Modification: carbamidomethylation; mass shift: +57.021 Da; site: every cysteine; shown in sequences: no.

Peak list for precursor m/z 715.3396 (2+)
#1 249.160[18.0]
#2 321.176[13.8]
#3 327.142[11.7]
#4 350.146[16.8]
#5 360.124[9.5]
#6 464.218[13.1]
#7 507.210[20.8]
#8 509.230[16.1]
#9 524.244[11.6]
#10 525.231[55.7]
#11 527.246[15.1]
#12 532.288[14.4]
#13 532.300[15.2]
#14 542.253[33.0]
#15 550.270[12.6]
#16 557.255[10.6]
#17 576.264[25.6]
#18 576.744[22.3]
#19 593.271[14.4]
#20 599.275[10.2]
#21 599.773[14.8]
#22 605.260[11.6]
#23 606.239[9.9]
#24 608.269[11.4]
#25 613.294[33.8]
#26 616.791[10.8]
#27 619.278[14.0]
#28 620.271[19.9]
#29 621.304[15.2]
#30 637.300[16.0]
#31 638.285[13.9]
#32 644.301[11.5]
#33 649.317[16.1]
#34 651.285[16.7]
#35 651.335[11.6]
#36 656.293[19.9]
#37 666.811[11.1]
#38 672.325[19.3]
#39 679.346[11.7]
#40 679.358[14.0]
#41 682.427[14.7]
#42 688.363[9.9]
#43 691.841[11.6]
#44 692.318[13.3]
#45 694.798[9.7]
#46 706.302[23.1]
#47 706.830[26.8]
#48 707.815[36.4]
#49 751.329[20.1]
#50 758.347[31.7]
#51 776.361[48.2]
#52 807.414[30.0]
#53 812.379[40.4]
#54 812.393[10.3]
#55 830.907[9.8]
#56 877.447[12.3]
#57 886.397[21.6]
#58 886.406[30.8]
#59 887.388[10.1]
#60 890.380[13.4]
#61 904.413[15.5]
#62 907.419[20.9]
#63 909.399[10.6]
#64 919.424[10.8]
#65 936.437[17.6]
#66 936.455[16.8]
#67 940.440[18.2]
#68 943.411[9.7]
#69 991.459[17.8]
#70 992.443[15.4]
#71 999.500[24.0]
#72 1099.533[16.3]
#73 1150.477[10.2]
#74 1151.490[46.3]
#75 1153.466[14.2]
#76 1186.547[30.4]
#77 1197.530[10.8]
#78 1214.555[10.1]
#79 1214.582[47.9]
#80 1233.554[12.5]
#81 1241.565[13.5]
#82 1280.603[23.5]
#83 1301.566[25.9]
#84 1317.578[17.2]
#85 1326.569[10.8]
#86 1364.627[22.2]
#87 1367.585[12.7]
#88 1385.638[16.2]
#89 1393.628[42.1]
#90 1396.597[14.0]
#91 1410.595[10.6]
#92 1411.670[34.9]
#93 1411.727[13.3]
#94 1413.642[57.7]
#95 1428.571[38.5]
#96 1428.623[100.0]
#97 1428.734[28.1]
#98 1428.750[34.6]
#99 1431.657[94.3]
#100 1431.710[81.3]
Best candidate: KDSYEQFTAQGR, probability 90%
Chemical formula: C61H92N18O22 | Error: +0.9 ppm | Intensity explained: 13% | Backbone bonds with an ion: 8 of 11 | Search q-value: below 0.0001
Peak labels:
1186.547 → y10
807.414 → y7
706.830 → p-NH3^2+
1301.566 → y11
751.329 → b6
936.455 → y8
651.285 → y11^2+
1099.533 → y9
599.773 → b10^2+
532.288 → y5
619.278 → b11-H2O^2+
679.358 → y6
550.270 → y9^2+
605.260 → b5-H2O
919.424 → y8-NH3
606.239 → b5-NH3

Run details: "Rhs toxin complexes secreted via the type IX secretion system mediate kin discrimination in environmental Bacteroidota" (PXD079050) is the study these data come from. The sample originates from Chryseobacterium nematophagum. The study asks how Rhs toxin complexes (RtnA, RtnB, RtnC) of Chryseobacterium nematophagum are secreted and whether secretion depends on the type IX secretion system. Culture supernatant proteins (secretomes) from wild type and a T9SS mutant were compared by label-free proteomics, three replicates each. Conditions of this sample: material: culture supernatant (secreted proteins); time: overnight culture; extract: TCA precipitation. Digestion protease: trypsin. Data acquired on timsTOF HT.